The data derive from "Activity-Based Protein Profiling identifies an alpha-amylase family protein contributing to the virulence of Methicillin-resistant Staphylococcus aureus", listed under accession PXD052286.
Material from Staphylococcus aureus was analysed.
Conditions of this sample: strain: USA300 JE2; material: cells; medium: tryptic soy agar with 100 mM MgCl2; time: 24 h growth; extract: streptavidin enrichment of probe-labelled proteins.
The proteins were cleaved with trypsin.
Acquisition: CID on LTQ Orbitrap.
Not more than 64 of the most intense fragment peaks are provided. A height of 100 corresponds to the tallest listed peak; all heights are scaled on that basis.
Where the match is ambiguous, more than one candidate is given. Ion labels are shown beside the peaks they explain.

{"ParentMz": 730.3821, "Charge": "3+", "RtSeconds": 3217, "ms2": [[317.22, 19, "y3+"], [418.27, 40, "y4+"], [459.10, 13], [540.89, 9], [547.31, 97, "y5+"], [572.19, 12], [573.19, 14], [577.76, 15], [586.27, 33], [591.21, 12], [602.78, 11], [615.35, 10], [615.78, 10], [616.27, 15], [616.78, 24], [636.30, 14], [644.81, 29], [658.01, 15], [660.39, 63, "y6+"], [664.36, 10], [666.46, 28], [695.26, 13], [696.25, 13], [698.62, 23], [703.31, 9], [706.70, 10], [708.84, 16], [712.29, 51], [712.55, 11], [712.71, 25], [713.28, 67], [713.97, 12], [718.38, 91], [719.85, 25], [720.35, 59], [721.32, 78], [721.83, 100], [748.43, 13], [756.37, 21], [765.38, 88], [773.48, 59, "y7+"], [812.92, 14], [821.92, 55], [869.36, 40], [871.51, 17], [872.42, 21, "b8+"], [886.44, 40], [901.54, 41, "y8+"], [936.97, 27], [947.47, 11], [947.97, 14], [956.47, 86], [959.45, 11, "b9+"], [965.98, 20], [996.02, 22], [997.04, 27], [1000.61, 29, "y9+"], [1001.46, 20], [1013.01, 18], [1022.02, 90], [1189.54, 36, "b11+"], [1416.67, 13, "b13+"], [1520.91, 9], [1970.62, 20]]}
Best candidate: QAPAFDELSTEVQILETGIK
Assignment confidence: good, 90%
Modifications: none
Formula: C97H157N23O34
Cleavages seen: 9 of 19
Protein: ATP synthase subunit beta (atpD, P63679)
Species: Staphylococcus aureus
Neutral mass: 2188.124 Da
Order not fixed by the main ion series: Q1-L8, T10-E11, G18-K20